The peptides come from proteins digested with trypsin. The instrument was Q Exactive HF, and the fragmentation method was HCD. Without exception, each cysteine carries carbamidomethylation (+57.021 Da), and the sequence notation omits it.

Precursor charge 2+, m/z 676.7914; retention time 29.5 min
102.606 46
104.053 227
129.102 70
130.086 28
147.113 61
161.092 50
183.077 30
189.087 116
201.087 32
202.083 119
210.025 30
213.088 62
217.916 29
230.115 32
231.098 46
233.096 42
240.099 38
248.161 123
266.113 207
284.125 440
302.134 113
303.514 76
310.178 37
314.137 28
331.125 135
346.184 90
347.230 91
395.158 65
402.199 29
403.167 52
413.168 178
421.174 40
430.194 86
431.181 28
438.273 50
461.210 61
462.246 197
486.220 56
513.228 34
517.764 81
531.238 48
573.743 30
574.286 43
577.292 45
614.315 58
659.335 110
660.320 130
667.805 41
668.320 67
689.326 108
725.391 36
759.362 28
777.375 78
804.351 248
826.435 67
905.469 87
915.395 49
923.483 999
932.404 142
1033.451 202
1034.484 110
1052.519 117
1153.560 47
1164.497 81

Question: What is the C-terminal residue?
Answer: R, arginine.

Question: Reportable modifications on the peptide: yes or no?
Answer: No modification to report.

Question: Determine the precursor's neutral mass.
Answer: First m/z − 1.00728, then × 2: 1351.568 Da.

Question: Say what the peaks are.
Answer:
346.184  y(3) +NGR
461.210  y(4) +D
574.286  y(5) +I
689.326  y(6) +D
804.351  y(7) +D
932.404  y(8) +Q
1033.451  y(9) +T
1164.497  y(10) +M
189.087  b(2) +ST
421.174  b(4) +MT
915.395  y(8)-NH3
573.743  y(10)-H2O++
403.167  b(4)-H2O
161.092  a(2)
104.053  imm. M

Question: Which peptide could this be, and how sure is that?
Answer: STMTQDDIDNGR
Match confidence: 0.99

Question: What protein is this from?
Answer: Tail sheath protein C-terminal domain-containing protein (DFP98_11137, A0A3D9JRB2, Cohnella phaseoli), residues 532 to 543; it is shared, with other genes numbering 1.

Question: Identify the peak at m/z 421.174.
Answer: At m/z 421.174 the ion is b(4), which denotes the first 4 residues (STMT), charge 1+.

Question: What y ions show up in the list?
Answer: y3, y4, y5, y6, y7, y8, y9 and y10.